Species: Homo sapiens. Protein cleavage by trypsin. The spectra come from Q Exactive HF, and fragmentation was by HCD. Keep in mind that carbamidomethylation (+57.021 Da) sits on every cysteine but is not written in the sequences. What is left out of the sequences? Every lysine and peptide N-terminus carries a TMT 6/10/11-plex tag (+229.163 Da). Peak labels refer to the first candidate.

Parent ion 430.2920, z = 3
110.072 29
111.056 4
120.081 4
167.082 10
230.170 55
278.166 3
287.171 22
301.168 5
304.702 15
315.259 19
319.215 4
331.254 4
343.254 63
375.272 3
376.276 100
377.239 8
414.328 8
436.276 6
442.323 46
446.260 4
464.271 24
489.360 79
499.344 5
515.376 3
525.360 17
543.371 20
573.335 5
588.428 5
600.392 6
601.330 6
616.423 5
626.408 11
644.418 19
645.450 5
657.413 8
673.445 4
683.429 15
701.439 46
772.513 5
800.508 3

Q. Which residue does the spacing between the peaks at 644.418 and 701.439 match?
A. A gap of 57.021 fits glycine (G), residue mass 57.021.

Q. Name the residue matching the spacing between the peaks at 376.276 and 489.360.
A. The two peaks differ by 113.084; this matches leucine or isoleucine (L/I), residue mass 113.084.

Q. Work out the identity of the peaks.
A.
mz,ion
376.28,y1 +K
489.36,y2 +L
588.43,y3 +V
645.45,y4 +G
343.25,b1 +L
442.32,b2 +V
543.37,b3 +T
644.42,b4 +T
701.44,b5 +G
800.51,b6 +V
525.36,b3-18
626.41,b4-18
683.43,b5-18
315.26,a1
414.33,a2
515.38,a3
616.42,a4
673.45,a5
772.51,a6
230.17,tag ion

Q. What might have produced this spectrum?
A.
* LVTTGVLK 0.99